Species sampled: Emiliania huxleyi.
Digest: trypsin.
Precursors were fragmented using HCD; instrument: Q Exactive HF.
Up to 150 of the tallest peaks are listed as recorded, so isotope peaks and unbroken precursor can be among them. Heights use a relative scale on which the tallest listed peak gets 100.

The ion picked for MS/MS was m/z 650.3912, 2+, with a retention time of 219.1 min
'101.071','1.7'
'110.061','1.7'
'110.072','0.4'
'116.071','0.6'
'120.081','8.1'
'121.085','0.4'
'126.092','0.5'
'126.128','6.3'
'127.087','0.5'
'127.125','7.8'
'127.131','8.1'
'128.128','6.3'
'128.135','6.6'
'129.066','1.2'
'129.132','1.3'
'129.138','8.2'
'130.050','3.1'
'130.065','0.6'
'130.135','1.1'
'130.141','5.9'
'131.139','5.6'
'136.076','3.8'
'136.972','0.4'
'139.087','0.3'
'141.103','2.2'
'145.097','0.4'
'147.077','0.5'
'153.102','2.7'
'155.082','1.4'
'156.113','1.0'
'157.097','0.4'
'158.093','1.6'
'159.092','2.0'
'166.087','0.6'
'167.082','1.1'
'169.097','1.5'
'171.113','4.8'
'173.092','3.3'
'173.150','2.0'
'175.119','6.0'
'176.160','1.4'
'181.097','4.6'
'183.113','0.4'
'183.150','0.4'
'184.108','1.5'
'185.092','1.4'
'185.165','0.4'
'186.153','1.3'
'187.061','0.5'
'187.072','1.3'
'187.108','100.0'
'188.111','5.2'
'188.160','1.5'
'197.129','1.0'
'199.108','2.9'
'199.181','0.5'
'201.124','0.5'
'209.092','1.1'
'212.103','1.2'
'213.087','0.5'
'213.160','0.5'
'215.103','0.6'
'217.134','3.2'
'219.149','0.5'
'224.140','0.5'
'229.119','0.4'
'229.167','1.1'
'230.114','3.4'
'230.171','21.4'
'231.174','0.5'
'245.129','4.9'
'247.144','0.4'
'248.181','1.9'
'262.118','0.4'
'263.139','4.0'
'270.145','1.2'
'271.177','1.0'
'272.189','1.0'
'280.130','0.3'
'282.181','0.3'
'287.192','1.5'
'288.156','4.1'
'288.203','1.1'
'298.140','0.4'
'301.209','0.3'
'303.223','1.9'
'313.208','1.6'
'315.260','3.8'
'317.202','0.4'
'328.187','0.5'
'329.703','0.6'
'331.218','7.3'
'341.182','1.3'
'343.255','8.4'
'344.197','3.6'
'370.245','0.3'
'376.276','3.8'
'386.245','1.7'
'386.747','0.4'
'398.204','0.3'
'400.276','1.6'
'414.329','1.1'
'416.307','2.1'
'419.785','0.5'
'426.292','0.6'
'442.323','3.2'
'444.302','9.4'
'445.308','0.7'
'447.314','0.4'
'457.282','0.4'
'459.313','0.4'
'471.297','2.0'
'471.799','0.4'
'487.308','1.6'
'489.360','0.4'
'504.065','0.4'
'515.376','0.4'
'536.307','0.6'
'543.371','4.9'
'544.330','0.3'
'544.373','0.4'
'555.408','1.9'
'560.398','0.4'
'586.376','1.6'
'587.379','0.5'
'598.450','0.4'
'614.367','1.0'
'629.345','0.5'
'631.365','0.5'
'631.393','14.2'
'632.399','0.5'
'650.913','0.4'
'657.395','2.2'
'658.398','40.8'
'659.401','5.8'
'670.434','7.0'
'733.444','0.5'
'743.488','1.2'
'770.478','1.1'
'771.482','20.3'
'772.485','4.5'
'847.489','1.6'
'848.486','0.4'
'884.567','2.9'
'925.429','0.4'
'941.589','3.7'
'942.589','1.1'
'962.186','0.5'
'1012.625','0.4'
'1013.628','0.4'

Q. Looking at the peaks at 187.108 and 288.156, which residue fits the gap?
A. The spacing of 101.048 matches threonine (T), whose residue mass is 101.048.

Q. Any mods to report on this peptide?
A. Yes; a TMT 6/10/11-plex tag on the N-terminus.

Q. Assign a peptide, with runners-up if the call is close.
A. [TMT6plex]-TIVDLLGATPA
Confidence: confident
Other possibilities: none close

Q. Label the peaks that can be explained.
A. y2 at 187.108, y3 at 288.156, b1 at 331.218, b2 at 444.302, b3 at 543.371, b4 at 658.398, b5 at 771.482, b6 at 884.567, b7 at 941.589, b8 at 1012.625, y2-18 at 169.097, y3-18 at 270.145, y4-18 at 341.182, y5-18 at 398.204, b2-18 at 426.292, a1 at 303.223, a2 at 416.307, a3 at 515.376, a5 at 743.488, internal-GA-28 at 101.071, internal-GA at 129.066, internal-AT-28 at 145.097, internal-AT-18 at 155.082, internal-LG at 171.113, internal-AT at 173.092, internal-TP-18 at 181.097, internal-IV-28 at 185.165, internal-TP at 199.108, internal-DL-28 at 201.124, internal-GAT-18 at 212.103, internal-IV at 213.160, internal-VD at 215.103, internal-DL at 229.119, internal-GAT at 230.114, internal-IVD at 328.187, cleaved tag at 230.171, reporter at 126.128, reporter at 127.125, reporter at 127.131, reporter at 128.128, reporter at 128.135, reporter at 129.132, reporter at 129.138, reporter at 130.135, reporter at 130.141, reporter at 131.139, y2 iso1 at 188.111, cleaved tag iso1 at 231.174, b2 iso1 at 445.308, b3 iso1 at 544.373, b4 iso1 at 659.401, b5 iso1 at 772.485, b7 iso1 at 942.589, b8 iso1 at 1013.628

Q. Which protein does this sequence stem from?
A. Tr-type G domain-containing protein (EHUX00137_LOCUS10795, A0A7S3RYX1), residues 227 to 237.

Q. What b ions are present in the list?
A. b1, b2, b3, b4, b5, b6, b7 and b8.

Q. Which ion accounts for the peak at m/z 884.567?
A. The peak at m/z 884.567 is b6: the first 6 residues (TIVDLL), charge 1+.